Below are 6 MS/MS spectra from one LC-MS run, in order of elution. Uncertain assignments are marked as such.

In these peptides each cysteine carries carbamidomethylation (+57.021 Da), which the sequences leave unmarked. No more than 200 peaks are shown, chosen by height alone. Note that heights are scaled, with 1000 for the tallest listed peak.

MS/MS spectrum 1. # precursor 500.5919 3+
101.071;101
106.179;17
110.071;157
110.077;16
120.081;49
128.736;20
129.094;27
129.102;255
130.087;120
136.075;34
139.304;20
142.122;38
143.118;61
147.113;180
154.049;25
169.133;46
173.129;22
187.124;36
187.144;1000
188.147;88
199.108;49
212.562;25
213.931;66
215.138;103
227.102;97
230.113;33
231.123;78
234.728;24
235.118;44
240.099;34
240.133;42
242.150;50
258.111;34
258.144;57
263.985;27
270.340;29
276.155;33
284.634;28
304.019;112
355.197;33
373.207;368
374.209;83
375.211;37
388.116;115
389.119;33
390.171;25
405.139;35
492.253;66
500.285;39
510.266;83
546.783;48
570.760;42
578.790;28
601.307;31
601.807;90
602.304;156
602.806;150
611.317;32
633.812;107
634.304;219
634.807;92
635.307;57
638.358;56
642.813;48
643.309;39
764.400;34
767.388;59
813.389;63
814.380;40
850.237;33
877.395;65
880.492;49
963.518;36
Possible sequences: unknown

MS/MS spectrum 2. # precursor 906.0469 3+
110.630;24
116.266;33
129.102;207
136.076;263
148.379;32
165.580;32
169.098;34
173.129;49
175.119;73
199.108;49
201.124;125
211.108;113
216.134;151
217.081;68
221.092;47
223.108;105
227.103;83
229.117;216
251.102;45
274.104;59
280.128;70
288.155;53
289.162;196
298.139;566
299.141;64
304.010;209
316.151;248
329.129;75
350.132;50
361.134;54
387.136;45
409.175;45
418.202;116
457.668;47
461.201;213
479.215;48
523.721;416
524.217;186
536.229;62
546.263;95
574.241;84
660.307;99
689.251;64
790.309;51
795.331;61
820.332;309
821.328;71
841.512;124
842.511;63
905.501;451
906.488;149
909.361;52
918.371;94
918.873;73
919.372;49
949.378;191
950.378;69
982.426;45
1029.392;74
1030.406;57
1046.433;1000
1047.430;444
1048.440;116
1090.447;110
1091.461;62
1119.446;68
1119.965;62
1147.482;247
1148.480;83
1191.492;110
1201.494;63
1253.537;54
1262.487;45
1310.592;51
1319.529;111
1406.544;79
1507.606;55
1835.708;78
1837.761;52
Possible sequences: unidentified

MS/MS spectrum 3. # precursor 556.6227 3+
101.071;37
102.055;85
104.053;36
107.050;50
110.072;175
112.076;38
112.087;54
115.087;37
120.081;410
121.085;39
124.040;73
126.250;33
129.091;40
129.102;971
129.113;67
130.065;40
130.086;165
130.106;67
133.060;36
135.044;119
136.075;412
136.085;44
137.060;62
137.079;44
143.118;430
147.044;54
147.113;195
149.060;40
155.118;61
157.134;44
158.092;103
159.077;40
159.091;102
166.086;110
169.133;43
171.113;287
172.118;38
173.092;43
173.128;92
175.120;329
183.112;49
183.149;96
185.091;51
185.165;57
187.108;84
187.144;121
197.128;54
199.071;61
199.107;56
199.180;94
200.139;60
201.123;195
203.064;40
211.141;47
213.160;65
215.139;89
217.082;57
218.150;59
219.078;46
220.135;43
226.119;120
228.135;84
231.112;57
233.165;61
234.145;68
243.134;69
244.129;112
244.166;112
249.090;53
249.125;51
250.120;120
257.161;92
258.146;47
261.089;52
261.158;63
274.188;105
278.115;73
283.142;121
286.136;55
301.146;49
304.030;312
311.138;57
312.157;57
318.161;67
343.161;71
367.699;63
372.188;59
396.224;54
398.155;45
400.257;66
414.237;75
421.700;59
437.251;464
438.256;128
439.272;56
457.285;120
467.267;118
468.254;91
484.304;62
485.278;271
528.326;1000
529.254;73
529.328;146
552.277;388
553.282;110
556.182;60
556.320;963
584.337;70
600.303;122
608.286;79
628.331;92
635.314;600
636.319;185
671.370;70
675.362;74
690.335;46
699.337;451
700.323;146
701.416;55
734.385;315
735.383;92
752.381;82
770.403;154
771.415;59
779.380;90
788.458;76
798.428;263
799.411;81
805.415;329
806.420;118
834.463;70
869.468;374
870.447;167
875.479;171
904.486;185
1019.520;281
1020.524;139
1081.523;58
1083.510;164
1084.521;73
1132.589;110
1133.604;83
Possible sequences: no confident match
Some peaks fit a peptide that may have been co-isolated: VAGDKLDVAVM(ox)DYVR (3+), giving b2 171.113, y1 175.120, b3 228.135, y2 274.188, b4 343.161, y3 437.251, y4 552.277, b6 584.337, b9 869.468, y9 1083.510

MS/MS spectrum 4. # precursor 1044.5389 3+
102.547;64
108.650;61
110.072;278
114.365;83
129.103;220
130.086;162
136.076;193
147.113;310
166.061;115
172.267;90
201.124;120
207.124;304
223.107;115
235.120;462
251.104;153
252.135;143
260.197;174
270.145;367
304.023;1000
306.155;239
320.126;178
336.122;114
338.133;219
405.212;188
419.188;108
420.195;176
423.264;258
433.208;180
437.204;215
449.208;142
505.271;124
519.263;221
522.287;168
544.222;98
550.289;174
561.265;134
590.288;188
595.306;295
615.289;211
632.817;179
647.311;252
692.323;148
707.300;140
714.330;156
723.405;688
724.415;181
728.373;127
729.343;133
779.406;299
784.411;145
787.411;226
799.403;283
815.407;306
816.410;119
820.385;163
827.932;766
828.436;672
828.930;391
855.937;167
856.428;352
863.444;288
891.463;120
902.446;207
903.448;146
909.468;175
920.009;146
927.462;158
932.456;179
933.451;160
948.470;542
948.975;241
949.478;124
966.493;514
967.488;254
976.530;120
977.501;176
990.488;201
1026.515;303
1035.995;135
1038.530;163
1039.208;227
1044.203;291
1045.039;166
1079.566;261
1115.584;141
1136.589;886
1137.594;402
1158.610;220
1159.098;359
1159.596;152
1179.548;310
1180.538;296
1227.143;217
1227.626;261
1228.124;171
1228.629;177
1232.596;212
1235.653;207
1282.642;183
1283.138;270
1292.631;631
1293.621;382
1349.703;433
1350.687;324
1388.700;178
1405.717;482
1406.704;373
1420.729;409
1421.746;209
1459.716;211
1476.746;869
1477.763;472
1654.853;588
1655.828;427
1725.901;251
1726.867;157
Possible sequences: not identified

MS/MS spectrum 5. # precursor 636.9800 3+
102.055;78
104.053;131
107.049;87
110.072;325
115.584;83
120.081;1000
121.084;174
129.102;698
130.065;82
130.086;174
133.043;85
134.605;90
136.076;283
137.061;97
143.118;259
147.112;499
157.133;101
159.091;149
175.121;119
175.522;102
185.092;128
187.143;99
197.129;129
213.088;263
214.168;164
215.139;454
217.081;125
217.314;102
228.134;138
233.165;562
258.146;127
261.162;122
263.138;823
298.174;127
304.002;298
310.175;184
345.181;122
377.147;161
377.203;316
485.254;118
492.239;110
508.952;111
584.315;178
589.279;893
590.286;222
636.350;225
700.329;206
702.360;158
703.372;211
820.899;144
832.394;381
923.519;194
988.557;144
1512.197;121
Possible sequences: no confident match

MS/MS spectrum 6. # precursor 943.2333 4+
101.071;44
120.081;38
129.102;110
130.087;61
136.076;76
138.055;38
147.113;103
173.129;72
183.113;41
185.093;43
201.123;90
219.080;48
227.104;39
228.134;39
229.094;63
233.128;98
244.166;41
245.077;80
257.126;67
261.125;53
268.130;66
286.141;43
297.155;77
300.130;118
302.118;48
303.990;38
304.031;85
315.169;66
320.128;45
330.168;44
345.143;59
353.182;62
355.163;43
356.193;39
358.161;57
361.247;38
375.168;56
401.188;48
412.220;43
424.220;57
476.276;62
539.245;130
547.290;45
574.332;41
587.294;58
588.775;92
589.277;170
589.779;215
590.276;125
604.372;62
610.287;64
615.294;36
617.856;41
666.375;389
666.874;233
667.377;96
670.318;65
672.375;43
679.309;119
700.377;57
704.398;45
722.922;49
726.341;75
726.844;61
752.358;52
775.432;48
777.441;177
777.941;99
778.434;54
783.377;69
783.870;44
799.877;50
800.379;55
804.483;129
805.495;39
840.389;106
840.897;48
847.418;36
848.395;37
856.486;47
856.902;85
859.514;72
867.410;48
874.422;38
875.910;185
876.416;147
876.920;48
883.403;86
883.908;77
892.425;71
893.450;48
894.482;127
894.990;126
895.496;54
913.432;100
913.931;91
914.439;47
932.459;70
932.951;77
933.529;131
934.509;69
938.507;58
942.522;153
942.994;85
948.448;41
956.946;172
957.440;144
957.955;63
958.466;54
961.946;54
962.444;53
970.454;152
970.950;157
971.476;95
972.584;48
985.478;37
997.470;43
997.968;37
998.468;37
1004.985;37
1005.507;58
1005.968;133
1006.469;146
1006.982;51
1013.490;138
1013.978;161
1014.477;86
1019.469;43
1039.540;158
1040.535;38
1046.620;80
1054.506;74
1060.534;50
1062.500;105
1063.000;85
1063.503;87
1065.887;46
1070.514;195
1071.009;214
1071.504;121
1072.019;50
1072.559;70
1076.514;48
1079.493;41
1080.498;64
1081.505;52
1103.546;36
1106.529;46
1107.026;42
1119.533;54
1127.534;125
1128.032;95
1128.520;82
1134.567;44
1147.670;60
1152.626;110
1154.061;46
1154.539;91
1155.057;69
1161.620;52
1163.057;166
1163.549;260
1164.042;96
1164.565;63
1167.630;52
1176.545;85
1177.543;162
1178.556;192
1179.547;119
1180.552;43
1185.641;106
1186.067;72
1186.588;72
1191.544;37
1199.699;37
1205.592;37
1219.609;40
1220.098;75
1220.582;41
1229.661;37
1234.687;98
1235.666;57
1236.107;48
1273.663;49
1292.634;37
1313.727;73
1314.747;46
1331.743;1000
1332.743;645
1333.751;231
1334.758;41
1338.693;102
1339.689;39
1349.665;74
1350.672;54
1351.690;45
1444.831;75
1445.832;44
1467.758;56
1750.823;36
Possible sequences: none found
Some peaks fit a peptide that may have been co-isolated: AM(ox)TVEWITYAQSLTQK (2+), giving y1 147.113, b2 219.080, b3 320.128, y6 704.398, y7 775.432, b8 948.448, y9 1039.540, y10 1152.626

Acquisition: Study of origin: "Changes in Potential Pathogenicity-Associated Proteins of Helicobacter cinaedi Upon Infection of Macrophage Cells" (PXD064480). The sample material stems from Helicobacter cinaedi CCUG 18818 = ATCC BAA-847. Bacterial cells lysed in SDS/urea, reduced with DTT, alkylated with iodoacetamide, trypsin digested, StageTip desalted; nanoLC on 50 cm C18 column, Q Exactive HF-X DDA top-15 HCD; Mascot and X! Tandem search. Sample conditions: strain: ATCC BAA-847. The proteins underwent trypsin digestion.